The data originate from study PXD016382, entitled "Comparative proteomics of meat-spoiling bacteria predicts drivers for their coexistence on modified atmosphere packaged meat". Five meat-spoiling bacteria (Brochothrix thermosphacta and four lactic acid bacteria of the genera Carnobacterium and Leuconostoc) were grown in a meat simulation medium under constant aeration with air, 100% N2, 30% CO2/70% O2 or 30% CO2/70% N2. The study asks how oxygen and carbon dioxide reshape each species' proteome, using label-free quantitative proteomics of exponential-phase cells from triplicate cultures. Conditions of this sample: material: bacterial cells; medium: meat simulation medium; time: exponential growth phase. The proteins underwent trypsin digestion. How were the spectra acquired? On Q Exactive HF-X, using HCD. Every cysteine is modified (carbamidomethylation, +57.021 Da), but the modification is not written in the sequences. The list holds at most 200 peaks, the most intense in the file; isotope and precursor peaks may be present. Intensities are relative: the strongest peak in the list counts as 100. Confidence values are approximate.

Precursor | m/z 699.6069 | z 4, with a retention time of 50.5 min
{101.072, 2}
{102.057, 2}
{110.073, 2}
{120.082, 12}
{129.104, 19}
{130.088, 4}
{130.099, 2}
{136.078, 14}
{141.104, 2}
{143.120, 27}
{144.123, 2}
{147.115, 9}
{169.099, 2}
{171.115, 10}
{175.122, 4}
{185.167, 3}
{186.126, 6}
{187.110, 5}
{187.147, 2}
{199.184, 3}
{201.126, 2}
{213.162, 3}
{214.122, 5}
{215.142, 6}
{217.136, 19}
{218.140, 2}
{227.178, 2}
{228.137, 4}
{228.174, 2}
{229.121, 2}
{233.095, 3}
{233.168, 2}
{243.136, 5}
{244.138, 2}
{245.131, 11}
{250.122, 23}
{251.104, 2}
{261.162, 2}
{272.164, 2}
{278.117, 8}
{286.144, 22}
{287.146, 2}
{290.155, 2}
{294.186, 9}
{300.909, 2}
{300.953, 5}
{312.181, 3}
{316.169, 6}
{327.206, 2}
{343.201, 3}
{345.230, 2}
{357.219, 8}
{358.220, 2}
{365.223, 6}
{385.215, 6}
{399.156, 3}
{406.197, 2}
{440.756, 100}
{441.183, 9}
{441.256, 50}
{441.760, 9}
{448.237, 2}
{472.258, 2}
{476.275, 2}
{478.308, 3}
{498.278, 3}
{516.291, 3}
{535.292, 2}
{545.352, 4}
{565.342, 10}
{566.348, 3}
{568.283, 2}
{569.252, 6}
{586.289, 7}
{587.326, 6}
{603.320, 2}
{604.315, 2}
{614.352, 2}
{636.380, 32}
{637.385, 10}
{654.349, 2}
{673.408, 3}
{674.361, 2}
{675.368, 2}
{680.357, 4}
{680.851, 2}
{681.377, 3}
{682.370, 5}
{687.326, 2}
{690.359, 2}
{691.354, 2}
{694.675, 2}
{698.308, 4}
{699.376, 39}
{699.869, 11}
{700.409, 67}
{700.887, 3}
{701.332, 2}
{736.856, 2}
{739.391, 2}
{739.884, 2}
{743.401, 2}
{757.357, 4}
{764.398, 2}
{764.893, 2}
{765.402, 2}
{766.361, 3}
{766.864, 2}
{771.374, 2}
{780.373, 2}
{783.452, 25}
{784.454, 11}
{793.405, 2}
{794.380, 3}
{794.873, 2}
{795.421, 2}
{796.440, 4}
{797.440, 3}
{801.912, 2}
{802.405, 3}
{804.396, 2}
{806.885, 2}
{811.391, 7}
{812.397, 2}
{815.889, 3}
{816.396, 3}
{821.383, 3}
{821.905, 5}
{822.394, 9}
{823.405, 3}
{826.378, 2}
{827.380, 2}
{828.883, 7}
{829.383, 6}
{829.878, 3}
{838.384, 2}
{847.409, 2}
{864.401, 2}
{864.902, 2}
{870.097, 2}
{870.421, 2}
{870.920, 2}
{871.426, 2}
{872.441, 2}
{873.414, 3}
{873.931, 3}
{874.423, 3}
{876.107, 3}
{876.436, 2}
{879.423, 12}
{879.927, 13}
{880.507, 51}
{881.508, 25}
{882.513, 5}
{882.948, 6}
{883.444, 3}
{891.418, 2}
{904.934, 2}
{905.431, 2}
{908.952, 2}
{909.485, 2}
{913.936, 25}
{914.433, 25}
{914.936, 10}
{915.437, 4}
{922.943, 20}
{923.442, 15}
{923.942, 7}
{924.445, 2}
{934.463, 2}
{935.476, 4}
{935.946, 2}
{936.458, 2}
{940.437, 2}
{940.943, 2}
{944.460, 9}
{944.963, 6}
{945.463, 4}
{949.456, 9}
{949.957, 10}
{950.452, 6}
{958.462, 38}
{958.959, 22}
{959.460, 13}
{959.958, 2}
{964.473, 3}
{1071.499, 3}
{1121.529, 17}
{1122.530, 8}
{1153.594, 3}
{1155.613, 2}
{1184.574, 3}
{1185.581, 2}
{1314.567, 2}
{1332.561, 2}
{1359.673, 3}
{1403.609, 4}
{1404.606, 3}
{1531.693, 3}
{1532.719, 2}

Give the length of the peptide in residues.
26 residues long.

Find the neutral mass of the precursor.
The m/z less the proton mass (1.00728), all multiplied by 4, is 2794.398 Da.

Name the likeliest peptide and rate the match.
GIDVKTEEETTRPADDSAPFASLAFK
Assignment confidence: secure

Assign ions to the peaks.
mz,ion
102.057,Imm-E
120.082,Imm-F
129.104,y1-H2O
130.088,y1-NH3
141.104,internal PA-CO
143.120,a2
144.123,a2 13C
147.115,y1
169.099,internal PA
171.115,b2
201.126,internal SL
217.136,internal PF-CO
218.140,internal PF-CO 13C
228.174,internal VK
229.121,internal ID
245.131,internal PF
272.164,internal ASL
286.144,b3
287.146,b3 13C
294.186,y2
316.169,internal APF
343.201,internal DVK
357.219,a4
358.220,a4 13C
365.223,y3
385.215,b4
399.156,internal PADD
440.756,y8 2+
441.256,y8 2+ 13C
441.760,y8 2+ 13C2
476.275,y9 2+
478.308,y4
516.291,internal PFASL
565.342,y5
566.348,y5 13C
587.326,internal PFASLA
614.352,b6
636.380,y6
637.385,y6 13C
680.357,b12 2+
743.401,b7
764.398,b14 2+
764.893,b14 2+ 13C
765.402,b14 2+ 13C2
783.452,y7
784.454,y7 13C
804.396,y22 3+
821.905,b15 2+
872.441,b8
879.423,b16 2+
879.927,b16 2+ 13C
880.507,y8
881.508,y8 13C
882.513,y8 13C2
913.936,b17-H2O 2+
914.433,b17-H2O 2+ 13C
914.936,b17-H2O 2+ 13C2
915.437,b17-H2O 2+ 13C3
922.943,b17 2+
923.442,b17 2+ 13C
923.942,b17 2+ 13C2
924.445,b17 2+ 13C3
949.456,b18-H2O 2+
949.957,b18-H2O 2+ 13C
950.452,b18-H2O 2+ 13C2
958.462,b18 2+
958.959,b18 2+ 13C
959.460,b18 2+ 13C2
959.958,b18 2+ 13C3
1153.594,y11
Apparently also in the isolation window: NYYFLEYGSDK (2+, m/z 699.82): b2 278.117, y4 406.197, b3 441.183, y6 698.308, y7 811.391, y9 1121.529